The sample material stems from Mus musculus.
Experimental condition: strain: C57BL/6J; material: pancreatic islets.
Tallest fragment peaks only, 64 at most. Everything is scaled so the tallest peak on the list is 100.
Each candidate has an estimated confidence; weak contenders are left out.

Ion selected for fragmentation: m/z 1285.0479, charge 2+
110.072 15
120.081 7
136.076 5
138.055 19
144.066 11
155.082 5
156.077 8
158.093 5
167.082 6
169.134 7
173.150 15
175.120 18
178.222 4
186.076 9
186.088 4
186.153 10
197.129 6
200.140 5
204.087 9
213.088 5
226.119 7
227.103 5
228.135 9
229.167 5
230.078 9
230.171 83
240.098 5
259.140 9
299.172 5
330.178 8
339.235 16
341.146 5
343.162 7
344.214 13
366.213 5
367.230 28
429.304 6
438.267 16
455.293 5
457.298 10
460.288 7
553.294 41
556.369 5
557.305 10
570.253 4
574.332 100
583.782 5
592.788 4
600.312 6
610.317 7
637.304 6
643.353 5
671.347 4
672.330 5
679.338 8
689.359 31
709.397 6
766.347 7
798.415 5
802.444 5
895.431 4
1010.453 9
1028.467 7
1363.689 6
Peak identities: 110.072 imm(H) | 120.081 imm(F) | 158.093 y1-17 | 175.120 y1 | 200.140 NL-28 internal | 228.135 NL internal | 230.078 DN internal | 230.171 intact tag | 259.140 y2-17 | 299.172 NLA internal | 330.178 y3-17 | 339.235 a1 | 343.162 LDN internal | 367.230 b1 | 438.267 b2 | 460.288 y4 | 553.294 b3 | 557.305 y5-17 | 574.332 y5 | 610.317 b4 | 671.347 y6-18 | 672.330 y6-17 | 679.338 b5-98 | 689.359 y6 | 802.444 y7 | 1363.689 y12
Hits:
* [+229.1629]-HADGS[+79.9663]FS[+79.9663]DEMSTILDNLATR (50%)
* [+229.1629]-HADGS[+79.9663]FSDEMS[+79.9663]TILDNLATR (15%)
* [+229.1629]-HADGSFS[+79.9663]DEMS[+79.9663]TILDNLATR (15%)
* [+229.1629]-HADGS[+79.9663]FSDEMST[+79.9663]ILDNLATR (5%)
The site of the modification is ambiguous.
Protein match: Pro-glucagon (Gcg, P55095); Residues: 146-165; Precursor neutral mass: 2568.081 Da